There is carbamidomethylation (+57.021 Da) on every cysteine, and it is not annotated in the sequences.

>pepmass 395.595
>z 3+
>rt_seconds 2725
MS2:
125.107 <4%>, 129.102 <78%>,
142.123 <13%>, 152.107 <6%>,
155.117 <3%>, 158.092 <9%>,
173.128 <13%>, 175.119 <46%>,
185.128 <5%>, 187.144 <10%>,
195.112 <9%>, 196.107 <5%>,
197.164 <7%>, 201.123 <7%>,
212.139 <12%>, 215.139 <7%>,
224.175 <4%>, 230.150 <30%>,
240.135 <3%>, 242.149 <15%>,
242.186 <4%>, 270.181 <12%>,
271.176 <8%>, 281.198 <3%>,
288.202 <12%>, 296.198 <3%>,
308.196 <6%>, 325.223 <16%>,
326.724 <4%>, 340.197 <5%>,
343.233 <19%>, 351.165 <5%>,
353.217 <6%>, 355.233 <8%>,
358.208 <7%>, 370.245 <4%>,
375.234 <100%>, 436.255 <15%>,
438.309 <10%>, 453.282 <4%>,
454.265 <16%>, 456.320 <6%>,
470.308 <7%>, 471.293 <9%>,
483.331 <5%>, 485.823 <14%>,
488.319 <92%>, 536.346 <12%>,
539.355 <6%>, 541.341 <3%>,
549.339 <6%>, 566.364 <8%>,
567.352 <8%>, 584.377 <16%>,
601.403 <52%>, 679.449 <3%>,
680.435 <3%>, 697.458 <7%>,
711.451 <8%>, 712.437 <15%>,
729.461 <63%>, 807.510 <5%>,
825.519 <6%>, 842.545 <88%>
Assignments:
175.119 y1 +R
288.202 y2 +L
375.234 y3 +S
488.319 y4 +L
601.403 y5 +I
729.461 y6 +Q
842.545 y7 +L
485.823 y8++ +K
536.346 y9++ +T
215.139 b2 +LT
343.233 b3 +K
456.320 b4 +L
584.377 b5 +Q
697.458 b6 +I
158.092 y1-NH3
271.176 y2-NH3
358.208 y3-NH3
470.308 y4-H2O
471.293 y4-NH3
711.451 y6-H2O
712.437 y6-NH3
825.519 y7-NH3
325.223 b3-H2O
438.309 b4-H2O
566.364 b5-H2O
567.352 b5-NH3
679.449 b6-H2O
680.435 b6-NH3
187.144 a2
173.128 int(LS-CO)
201.123 int(LS)
212.139 int(TK-H2O)
230.150 int(TK)
242.149 int(LQ)
242.186 int(KL)
355.233 int(LQI)
370.245 int(KLQ)
483.331 int(KLQI)
Leading candidate: LTKLQILSLR
Posterior probability: 99%
Molecular formula: C54H101N15O14 | Monoisotopic mass: 1183.7652 Da | Backbone bonds with an ion: 9 of 9 | Measured neutral mass: 1183.763 Da

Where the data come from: The sample material stems from Homo sapiens. The sample was digested using trypsin. For these spectra the fragmentation method was HCD.